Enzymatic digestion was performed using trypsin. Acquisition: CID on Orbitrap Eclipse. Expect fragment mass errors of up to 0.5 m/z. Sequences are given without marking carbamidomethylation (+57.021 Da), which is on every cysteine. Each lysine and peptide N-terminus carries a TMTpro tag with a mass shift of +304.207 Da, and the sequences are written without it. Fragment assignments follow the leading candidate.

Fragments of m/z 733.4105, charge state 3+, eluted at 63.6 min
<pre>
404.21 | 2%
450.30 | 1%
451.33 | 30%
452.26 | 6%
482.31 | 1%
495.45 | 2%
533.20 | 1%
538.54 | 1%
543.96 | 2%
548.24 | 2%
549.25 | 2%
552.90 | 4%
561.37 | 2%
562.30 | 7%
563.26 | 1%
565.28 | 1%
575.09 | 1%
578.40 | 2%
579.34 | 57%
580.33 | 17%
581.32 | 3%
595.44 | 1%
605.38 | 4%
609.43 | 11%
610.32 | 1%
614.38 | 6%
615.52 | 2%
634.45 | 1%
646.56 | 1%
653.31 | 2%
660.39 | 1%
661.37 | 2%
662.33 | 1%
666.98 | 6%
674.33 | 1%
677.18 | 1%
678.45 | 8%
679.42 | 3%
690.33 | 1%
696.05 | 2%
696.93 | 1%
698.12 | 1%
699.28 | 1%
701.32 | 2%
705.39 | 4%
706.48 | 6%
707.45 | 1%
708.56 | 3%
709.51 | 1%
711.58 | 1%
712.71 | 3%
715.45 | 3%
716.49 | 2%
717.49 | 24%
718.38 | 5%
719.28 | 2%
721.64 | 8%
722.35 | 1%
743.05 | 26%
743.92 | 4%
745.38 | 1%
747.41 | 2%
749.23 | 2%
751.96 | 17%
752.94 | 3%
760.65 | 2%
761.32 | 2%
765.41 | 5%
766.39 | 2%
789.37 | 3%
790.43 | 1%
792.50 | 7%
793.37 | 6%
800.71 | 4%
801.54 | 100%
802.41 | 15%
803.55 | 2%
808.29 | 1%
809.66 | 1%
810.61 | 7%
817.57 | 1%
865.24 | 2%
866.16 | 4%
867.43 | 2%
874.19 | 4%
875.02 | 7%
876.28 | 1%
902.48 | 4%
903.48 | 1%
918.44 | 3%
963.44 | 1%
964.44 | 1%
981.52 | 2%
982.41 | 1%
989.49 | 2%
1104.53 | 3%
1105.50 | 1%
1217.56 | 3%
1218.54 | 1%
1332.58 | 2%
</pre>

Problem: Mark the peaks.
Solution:
451.33 y1
579.34 y2
678.45 y3
765.41 y4
981.52 y6
605.38 y8++
705.39 y10++
789.37 b4
902.48 b5
989.49 b6
1104.53 b7
552.90 b7++
1217.56 b8
609.43 b8++
666.98 b9++
717.49 b10++
561.37 y2-H2O
562.30 y2-NH3
751.96 b11-H2O++
801.54 b12-H2O++
452.26 y1 13C
563.26 y2-NH3 13C
580.33 y2 13C
679.42 y3 13C
766.39 y4 13C
790.43 b4 13C
903.48 b5 13C
982.41 y6 13C
1105.50 b7 13C
1218.54 b8 13C

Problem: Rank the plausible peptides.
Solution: VEQQLSDLDTSVQK
Posterior probability: 99%
Alternative assignments: nothing close

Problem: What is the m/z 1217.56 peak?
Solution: m/z 1217.56 is b8: the first 8 residues (VEQQLSDL), charge 1+.

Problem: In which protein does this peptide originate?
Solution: Ankyrin-2 (ANK2, Q01484), residues 3357 to 3370.

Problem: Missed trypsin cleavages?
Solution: None were missed.

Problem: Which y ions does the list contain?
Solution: y1, y2, y3, y4, y6, y8 and y10.